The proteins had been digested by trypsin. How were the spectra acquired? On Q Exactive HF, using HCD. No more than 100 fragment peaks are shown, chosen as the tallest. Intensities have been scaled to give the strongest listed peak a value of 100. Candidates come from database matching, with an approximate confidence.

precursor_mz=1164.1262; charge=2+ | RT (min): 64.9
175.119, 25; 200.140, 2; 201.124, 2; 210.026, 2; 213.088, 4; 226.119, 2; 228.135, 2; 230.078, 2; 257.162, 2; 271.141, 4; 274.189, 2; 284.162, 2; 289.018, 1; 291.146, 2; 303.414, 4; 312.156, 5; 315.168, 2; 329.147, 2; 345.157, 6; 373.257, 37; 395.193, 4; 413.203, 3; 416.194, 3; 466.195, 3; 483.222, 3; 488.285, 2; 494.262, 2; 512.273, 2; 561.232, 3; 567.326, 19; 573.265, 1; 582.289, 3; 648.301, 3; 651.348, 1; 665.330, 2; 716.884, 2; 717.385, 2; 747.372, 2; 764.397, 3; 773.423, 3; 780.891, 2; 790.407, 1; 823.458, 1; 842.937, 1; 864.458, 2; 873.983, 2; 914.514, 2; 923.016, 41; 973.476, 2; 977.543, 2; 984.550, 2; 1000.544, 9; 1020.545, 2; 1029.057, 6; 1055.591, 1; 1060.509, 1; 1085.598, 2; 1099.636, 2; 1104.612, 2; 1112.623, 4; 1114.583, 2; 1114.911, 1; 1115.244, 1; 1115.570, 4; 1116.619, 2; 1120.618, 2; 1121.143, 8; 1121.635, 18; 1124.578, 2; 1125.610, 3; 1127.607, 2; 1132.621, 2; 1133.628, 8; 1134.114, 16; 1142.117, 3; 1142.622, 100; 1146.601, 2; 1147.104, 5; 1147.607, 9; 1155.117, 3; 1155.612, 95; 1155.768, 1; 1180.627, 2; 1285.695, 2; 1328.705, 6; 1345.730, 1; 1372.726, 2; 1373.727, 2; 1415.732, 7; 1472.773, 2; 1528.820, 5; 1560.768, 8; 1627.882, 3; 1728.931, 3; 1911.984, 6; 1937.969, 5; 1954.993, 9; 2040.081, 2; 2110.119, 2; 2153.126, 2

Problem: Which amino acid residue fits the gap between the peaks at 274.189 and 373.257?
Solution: The separation is 99.068, consistent with valine (V) at residue mass 99.068.

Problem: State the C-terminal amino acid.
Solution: Arginine, symbol R.

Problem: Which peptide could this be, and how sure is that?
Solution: [Carbamyl]-NLPDVTVLSPDRLNVYDVVR
Chance of being right: 0.85
Alternative assignments: n/a

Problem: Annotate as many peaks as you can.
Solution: {"175.12": "y1", "200.14": "int. LN-CO", "201.12": "int. VT", "213.09": "int. PD", "228.14": "int. LN", "257.16": "y2-NH3", "271.14": "b2", "274.19": "y2", "312.16": "int. PDV", "373.26": "y3", "413.20": "int. PDVT", "466.20": "b4-NH3", "483.22": "b4", "488.29": "y4", "512.27": "int. PDVTV", "582.29": "b5", "651.35": "y5", "665.33": "b6-H2O", "716.88": "y12^2", "717.39": "y12^2 13C", "764.40": "b7-H2O", "773.42": "y13^2", "864.46": "y7", "923.02": "y16^2", "977.54": "y8", "1020.55": "y18-NH3^2", "1029.06": "y18^2", "1085.60": "y19^2", "1116.62": "y9-NH3", "1155.12": "prec-H2O^2", "1155.61": "prec-NH3^2", "1328.71": "y11-NH3", "1345.73": "y11", "1415.73": "y12-NH3", "1528.82": "y13-NH3", "1627.88": "y14-NH3", "1728.93": "y15-NH3", "1937.97": "b17-NH3", "1954.99": "b17", "2040.08": "y18-NH3", "2153.13": "b19"}

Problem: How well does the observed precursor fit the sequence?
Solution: The deviation from the calculated m/z of 1164.1213 is +4.2 ppm.

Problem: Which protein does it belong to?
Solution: Large ribosomal subunit protein uL4 (rplD, A0A0S4KQI6), residues 169 to 188.

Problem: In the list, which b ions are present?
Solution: b2, b4, b5, b17 and b19.